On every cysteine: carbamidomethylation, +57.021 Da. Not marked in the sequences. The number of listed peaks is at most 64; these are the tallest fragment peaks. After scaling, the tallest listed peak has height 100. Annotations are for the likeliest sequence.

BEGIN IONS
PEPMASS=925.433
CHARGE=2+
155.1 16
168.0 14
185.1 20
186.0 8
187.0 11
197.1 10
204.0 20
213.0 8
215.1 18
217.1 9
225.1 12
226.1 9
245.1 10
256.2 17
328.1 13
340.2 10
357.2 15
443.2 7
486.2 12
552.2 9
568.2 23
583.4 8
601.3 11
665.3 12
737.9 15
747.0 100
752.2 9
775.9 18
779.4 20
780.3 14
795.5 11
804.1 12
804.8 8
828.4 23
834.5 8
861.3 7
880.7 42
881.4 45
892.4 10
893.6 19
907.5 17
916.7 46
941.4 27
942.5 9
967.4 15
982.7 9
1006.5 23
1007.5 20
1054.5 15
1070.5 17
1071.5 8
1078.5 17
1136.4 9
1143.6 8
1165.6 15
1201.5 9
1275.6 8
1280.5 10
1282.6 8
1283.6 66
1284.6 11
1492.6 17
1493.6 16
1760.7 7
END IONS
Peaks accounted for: 155.1 -> y1, 215.1 -> a2, 225.1 -> b2-H2O, 256.2 -> y2, 340.2 -> y3-NH3 or b3-H2O, 357.2 -> y3, 486.2 -> y4, 552.2 -> b5-H2O, 583.4 -> y10²⁺, 601.3 -> y5, 737.9 -> y13-H2O²⁺, 747.0 -> y13²⁺, 804.8 -> y14²⁺, 828.4 -> y7, 861.3 -> y15²⁺, 916.7 -> precursor-H2O²⁺, 941.4 -> y8, 942.5 -> y8+i, 1078.5 -> y9, 1136.4 -> b10, 1165.6 -> y10, 1280.5 -> y11, 1492.6 -> y13
Candidate peptides:
* ELDPDDSHLNLDETTK(+8.01) - 99%
Modified residues: a heavy SILAC label on K16; Calculated mass: 1848.8469 Da; Source protein: Bromodomain-containing protein 9 (BRD9, Q9H8M2); Location: 514-529; Protein's organism: Homo sapiens

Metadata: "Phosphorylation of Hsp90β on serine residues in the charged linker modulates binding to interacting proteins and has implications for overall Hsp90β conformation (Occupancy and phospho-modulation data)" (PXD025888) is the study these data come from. Organism of origin: Homo sapiens. The instrument was Orbitrap Fusion. Fragment tolerance: 0.5 m/z.